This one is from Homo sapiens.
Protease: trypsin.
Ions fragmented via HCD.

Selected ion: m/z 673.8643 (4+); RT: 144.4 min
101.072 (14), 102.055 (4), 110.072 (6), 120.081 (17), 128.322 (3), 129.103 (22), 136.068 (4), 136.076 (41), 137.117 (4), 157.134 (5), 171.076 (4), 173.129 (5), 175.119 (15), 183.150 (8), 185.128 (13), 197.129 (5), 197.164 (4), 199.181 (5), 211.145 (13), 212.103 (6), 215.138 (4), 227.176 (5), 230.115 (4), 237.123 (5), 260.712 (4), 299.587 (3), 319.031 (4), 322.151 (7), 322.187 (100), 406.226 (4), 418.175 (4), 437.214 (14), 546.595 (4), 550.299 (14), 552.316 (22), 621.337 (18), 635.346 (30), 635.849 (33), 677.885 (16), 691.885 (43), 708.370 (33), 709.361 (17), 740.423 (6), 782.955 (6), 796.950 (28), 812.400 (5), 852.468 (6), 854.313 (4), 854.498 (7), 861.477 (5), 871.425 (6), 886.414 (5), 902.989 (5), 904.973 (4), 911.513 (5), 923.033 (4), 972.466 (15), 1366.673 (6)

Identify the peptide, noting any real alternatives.
KLLEGEESRINLPIQTYSALN(deam)FR
Certainty: 99%

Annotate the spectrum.
101.072: immonium Q, 102.055: immonium E, 120.081: immonium F, 136.076: immonium Y, 157.134: int(AL-CO), 175.119: y1, 183.150: int(LP-CO), 185.128: int(AL), 199.181: int(LL-CO), 211.145: int(LP), 212.103: int(QT-H2O), 227.176: int(LL), 230.115: int(QT), 322.187: y2, 437.214: y3, 550.299: y4, 621.337: y5, 635.346: b11^2, 635.849: b11^2 iso1, 691.885: b12^2, 708.370: y6, 740.423: b13^2, 796.950: b14^2, 852.468: b15-NH3^2, 871.425: y7, 902.989: b16-NH3^2, 911.513: b16^2

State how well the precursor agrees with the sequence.
Referenced to the computed m/z of 673.8631, the error is +1.8 ppm.

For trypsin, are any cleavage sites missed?
Missed after K1 and R9; count 2.